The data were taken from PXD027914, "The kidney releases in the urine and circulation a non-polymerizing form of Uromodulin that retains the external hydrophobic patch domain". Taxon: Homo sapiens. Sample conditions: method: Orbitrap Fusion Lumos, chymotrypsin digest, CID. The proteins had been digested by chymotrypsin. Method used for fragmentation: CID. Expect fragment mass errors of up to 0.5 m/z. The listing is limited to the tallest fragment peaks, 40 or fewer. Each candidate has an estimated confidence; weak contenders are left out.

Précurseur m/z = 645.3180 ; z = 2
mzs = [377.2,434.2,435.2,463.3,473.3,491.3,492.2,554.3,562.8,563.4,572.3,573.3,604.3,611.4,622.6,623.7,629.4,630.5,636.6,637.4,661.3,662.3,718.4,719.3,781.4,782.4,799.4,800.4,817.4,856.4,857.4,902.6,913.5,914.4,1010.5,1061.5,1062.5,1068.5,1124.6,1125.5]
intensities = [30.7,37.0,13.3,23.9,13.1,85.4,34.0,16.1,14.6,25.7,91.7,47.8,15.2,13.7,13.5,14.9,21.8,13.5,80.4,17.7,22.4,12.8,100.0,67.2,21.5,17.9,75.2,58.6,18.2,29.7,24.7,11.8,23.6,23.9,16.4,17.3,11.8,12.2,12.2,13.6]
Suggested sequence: FGGPGGVGGLGGPGGF
Certainty: near certain
Theoretical neutral mass: 1288.6200 Da; Error: +1.1 ppm; Share of listed intensity explained: 63%; Cleavages seen: 9 of 15; From protein: Keratin, type II cytoskeletal 2 epidermal (KRT2, P35908); Termini: one end was not made by the enzyme; Residues whose order the peaks leave open: F1-G6
Marked peaks: 377.2 y4 | 434.2 y5 | 435.2 y5 13C | 473.3 b6 | 491.3 y6 | 492.2 y6 13C | 554.3 b7-18 | 572.3 b7 | 604.3 y7 | 629.4 b8 | 636.6 prec-18^2 | 661.3 y8 | 662.3 y8 13C | 718.4 y9 | 781.4 b10-18 | 799.4 b10 | 817.4 y10 | 856.4 b11 | 913.5 b12 | 1010.5 b13 | 1124.6 b15